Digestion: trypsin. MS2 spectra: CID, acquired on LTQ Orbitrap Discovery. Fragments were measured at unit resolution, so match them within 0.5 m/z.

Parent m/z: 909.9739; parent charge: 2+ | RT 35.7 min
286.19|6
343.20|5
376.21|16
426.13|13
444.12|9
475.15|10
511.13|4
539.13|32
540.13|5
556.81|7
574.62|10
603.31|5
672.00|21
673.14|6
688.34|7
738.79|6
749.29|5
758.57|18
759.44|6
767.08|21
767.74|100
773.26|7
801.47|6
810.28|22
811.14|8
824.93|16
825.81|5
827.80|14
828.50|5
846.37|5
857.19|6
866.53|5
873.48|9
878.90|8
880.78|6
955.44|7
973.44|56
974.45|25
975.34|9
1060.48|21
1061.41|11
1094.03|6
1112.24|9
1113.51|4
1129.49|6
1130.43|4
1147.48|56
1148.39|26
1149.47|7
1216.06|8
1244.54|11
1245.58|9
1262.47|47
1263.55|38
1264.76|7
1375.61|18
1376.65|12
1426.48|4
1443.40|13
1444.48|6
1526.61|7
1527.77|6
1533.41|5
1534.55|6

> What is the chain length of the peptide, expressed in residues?
The peptide has 16 residues.

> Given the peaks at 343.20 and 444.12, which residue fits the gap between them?
The two peaks differ by 100.92; this matches threonine (T), residue mass 101.05.

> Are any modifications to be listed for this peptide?
Yes (carbamidomethylation on the N-terminus and carbamidomethylation on C10).

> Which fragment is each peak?
286.19 → b2
343.20 → b3
376.21 → y3
426.13 → b4-18
444.12 → b4
475.15 → y4
539.13 → b5-18
603.31 → y5
688.34 → y12^2
738.79 → y13^2
767.74 → y14^2
824.93 → y15^2
846.37 → b8
955.44 → y8-18
973.44 → y8
974.45 → y8 13C
1060.48 → y9
1061.41 → y9 13C
1129.49 → y10-18
1147.48 → y10
1148.39 → y10 13C
1244.54 → y11-18
1245.58 → y11-18 13C
1262.47 → y11
1263.55 → y11 13C
1375.61 → y12
1376.65 → y12 13C
1426.48 → b13-17
1526.61 → b14-18
1527.77 → b14-18 13C

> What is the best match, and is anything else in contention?
- (+57.02)-IDGTIDSSPC(+57.02)LKVTQK [0.90]

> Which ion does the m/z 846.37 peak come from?
At m/z 846.37 the ion is b8, which denotes the first 8 residues (IDGTIDSS), charge 1+.